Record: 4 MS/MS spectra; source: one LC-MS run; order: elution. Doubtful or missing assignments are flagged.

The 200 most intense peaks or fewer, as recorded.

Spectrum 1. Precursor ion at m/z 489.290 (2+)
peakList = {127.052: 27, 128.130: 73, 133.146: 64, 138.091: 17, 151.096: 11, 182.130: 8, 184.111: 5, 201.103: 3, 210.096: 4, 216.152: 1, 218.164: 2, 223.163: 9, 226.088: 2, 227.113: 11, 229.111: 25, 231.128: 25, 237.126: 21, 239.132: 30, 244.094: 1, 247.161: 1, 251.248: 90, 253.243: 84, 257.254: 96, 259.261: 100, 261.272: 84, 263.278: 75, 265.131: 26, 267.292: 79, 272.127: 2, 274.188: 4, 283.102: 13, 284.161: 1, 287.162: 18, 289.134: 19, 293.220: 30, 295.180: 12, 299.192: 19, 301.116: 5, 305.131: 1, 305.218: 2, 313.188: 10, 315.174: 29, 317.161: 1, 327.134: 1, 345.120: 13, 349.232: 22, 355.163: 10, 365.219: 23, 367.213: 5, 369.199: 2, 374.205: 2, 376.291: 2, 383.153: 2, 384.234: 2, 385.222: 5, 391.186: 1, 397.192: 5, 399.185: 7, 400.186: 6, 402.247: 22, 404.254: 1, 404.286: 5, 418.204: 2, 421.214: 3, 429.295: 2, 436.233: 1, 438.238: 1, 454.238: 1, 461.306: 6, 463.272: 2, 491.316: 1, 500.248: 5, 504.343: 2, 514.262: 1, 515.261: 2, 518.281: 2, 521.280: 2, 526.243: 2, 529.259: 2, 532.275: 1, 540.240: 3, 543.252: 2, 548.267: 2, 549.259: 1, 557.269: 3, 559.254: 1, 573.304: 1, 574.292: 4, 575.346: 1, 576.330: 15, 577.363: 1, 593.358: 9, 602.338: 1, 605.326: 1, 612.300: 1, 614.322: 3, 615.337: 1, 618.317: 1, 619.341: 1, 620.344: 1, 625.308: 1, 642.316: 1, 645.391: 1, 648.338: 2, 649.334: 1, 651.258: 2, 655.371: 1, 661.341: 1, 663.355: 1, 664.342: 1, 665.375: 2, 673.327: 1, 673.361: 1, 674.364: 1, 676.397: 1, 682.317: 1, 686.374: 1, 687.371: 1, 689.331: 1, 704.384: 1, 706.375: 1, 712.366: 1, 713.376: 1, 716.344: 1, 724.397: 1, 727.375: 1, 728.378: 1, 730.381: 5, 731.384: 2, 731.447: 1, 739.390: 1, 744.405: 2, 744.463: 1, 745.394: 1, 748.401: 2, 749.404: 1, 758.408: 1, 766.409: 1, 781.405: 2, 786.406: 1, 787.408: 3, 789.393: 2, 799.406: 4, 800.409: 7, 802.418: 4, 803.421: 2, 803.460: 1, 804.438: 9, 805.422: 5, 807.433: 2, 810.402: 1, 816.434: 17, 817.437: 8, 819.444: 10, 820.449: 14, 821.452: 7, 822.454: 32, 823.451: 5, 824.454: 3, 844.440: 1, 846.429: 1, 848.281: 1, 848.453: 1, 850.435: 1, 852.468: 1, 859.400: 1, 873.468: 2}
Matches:
- [TMTpro]-VGDAGVR: outside chance
Assigned peaks:
128.130	tag reporter
133.146	tag reporter
402.247	y4
576.330	b3
461.306	b2
385.222	y4-17
404.286	b1
500.248	y5-17
274.188	y2
574.292	y6
557.269	y6-17
376.291	a1
384.234	y4-18
305.218	whole tag
686.374	b5-18
704.384	b5
676.397	a5
803.460	b6

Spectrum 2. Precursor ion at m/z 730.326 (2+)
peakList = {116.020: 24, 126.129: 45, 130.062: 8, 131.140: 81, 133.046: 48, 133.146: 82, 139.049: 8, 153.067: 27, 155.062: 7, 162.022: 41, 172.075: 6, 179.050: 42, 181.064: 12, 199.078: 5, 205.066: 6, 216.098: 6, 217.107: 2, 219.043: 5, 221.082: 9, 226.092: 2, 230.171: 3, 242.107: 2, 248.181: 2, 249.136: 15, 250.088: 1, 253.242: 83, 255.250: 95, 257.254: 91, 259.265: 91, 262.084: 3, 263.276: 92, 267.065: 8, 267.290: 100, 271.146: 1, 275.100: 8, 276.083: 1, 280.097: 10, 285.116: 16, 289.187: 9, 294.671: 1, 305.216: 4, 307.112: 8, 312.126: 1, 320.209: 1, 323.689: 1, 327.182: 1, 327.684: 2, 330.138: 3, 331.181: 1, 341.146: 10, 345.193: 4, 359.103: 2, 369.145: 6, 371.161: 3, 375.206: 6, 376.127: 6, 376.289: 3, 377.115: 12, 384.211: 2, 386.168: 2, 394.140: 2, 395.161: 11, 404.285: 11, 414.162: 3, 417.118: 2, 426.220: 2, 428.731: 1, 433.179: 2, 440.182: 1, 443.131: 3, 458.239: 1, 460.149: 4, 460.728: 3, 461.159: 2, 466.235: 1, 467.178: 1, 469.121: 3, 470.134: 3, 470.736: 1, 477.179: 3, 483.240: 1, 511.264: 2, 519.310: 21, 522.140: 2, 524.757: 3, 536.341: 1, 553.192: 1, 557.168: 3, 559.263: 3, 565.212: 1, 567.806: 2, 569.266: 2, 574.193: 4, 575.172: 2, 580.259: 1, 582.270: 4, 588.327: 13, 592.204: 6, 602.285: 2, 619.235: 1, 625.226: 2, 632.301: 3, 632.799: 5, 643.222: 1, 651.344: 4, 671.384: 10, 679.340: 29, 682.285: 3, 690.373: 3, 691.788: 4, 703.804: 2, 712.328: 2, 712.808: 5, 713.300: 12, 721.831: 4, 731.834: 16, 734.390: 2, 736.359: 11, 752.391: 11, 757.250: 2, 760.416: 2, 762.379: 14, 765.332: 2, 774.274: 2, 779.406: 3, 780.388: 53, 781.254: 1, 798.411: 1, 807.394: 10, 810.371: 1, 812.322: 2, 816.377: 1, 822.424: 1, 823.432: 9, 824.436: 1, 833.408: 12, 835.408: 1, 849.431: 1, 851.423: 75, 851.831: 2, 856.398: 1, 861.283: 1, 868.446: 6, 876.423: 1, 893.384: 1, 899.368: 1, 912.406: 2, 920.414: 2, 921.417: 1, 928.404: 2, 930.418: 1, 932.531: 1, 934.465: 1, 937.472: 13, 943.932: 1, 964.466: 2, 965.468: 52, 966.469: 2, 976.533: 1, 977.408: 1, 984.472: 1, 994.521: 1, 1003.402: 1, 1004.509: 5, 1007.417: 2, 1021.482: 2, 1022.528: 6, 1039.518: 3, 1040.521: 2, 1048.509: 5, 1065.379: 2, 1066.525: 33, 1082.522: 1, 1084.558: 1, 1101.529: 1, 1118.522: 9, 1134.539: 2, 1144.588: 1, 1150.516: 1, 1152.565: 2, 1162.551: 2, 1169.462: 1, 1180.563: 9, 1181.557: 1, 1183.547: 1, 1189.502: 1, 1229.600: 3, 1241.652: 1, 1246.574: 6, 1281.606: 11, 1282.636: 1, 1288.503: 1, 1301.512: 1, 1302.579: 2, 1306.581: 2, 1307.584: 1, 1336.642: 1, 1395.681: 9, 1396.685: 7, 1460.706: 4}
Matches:
- [TMTpro]-VDC[Carbamidomethyl]TANTNTC[Carbamidomethyl]: secure
Monoisotopic mass: 1458.6404 Da
Assigned peaks:
133.146	tag reporter
131.140	tag reporter
851.423	b5
780.388	b4
965.468	b6
126.129	tag reporter
179.050	y1
1066.525	b7
679.340	b3
519.310	b2
762.379	b4-18
937.472	a6
833.408	b5-18
377.115	y3-17
1281.606	b9
752.391	a4
404.285	b1
280.097	y2
823.432	a5
1180.563	b8
592.204	y5-17
376.127	y3-18
1048.509	b7-18
651.344	a3
305.216	whole tag
330.138	NTN internal
262.084	y2-18
477.179	y4-18
376.289	a1
966.469	b6+i
1162.551	b8-18
1152.565	a8
394.140	y3
824.436	a5+i
1181.557	b8+i

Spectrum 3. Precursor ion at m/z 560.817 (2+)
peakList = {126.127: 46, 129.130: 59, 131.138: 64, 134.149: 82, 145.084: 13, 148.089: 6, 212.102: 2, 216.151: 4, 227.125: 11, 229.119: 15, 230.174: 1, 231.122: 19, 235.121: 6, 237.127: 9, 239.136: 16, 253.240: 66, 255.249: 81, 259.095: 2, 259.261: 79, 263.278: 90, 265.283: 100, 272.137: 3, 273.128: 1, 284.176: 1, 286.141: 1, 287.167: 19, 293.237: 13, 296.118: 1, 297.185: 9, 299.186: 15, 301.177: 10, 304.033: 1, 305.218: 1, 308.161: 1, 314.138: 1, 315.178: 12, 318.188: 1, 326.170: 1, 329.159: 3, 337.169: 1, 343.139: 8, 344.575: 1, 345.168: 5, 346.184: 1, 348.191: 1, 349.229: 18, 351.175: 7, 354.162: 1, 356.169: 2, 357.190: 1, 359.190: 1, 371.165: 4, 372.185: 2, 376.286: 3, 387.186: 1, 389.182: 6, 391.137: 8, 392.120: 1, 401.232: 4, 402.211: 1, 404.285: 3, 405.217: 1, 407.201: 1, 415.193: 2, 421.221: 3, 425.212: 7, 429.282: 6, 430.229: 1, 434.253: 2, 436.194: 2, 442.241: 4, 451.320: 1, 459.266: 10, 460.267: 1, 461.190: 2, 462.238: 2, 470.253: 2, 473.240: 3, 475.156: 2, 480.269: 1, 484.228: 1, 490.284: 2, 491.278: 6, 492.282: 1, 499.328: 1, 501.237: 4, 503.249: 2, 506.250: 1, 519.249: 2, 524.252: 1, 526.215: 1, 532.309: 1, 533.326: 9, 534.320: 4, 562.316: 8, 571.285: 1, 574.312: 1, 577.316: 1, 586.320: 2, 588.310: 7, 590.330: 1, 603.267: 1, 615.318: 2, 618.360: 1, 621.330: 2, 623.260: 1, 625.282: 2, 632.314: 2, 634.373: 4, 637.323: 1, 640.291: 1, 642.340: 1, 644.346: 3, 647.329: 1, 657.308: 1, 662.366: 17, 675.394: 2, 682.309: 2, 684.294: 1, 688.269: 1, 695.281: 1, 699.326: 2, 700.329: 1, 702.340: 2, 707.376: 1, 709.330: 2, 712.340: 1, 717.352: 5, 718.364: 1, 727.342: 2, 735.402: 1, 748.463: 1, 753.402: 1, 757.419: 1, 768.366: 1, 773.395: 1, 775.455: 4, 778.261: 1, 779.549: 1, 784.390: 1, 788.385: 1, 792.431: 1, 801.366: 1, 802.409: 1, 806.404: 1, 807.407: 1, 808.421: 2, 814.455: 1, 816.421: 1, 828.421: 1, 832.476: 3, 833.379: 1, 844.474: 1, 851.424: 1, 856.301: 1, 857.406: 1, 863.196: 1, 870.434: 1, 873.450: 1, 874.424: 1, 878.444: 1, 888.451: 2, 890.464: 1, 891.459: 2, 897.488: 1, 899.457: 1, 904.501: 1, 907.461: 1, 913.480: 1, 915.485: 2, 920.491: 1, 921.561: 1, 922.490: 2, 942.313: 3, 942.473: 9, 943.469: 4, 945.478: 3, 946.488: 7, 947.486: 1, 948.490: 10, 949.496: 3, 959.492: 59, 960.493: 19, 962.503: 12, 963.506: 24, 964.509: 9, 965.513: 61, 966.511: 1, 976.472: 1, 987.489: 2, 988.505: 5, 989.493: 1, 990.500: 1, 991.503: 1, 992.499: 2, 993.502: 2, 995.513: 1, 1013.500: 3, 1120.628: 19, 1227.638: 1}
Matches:
- [TMTpro]-VEELGNR: uncertain
Assigned peaks:
134.149	tag reporter
131.138	tag reporter
129.130	tag reporter
126.127	tag reporter
1120.628	p
662.366	b3
459.266	y4
533.326	b2
588.310	y5
717.352	y6
442.241	y4-17
775.455	b4
634.373	a3
272.137	y2-17
404.285	b1
644.346	b3-18
832.476	b5
329.159	y3-17
376.286	a1
814.455	b5-18
571.285	y5-17
346.184	y3
460.267	y4+i
286.141	y5-17^2

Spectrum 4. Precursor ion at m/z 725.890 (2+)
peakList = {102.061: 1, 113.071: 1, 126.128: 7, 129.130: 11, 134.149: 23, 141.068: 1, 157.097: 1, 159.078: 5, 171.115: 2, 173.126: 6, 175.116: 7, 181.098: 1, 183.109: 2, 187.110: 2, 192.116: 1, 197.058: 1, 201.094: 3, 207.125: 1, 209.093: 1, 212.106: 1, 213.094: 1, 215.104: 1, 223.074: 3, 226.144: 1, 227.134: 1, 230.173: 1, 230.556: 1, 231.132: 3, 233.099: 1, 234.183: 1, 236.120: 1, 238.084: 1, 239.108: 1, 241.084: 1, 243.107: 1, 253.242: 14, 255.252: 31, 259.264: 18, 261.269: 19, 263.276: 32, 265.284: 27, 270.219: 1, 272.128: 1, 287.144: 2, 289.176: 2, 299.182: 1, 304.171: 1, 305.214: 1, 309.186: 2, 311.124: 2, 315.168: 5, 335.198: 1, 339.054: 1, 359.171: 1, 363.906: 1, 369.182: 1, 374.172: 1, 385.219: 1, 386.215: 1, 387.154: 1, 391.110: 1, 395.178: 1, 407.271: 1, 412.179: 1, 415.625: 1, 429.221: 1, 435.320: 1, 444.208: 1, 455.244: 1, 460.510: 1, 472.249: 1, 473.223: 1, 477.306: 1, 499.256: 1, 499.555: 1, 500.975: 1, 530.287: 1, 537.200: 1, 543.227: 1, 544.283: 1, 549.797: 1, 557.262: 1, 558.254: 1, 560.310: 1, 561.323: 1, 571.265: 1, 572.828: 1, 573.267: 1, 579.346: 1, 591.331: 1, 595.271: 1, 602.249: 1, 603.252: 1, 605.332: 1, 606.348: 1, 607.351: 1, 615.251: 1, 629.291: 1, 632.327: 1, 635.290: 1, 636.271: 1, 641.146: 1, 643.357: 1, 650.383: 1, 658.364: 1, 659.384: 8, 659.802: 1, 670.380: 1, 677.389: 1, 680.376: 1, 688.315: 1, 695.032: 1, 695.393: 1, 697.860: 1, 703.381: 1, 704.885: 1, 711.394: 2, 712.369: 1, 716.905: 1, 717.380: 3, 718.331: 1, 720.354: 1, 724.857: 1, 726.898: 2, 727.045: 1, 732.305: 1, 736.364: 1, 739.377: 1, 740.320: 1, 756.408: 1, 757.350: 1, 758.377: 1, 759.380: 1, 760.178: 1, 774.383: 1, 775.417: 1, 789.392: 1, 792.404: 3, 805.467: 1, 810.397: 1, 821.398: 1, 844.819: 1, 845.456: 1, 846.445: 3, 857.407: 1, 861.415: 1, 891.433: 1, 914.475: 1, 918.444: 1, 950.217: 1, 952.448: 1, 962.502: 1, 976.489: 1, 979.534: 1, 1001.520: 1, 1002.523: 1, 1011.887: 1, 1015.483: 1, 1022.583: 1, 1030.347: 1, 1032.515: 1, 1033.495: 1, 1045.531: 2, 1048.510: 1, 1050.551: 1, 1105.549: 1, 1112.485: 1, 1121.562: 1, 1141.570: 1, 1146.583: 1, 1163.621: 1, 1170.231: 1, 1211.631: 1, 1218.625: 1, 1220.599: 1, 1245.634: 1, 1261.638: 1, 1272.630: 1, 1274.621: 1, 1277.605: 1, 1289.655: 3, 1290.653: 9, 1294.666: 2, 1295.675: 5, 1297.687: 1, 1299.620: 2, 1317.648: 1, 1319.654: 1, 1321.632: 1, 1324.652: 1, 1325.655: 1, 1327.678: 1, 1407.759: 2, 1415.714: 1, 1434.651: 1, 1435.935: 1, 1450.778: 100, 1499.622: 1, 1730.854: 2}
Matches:
- [TMTpro]-TAEADVASLNR: uncertain
Assigned peaks:
1450.778	p
134.149	tag reporter
129.130	tag reporter
659.384	y6
175.116	y1
126.128	tag reporter
792.404	b5
717.380	p-17^2
1045.531	y10
962.502	b7
774.383	b5-18
606.348	b3
560.310	y5
677.389	b4
607.351	b3+i
477.306	b2
845.456	y8
385.219	y3-17
472.249	y4-17
305.214	whole tag
756.408	y7-18

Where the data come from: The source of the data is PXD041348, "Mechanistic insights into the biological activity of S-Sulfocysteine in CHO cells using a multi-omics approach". Sample organism: Cricetulus griseus. Cell pellets lysed in RIPA, reduced/alkylated, on-bead trypsin digestion (KingFisher), TMTpro 16plex labeling, mixed, high-pH reversed-phase fractionation; nanoLC on Aurora C18 column with timsTOF Pro in DDA-PASEF positive mode. Sample conditions: run type: fraction series; strain: CHO-K1 GS; material: cells; extract: tryptic peptides, high pH reversed-phase fraction; fraction: fraction 1. Digested with trypsin. Instrument used: timsTOF Pro.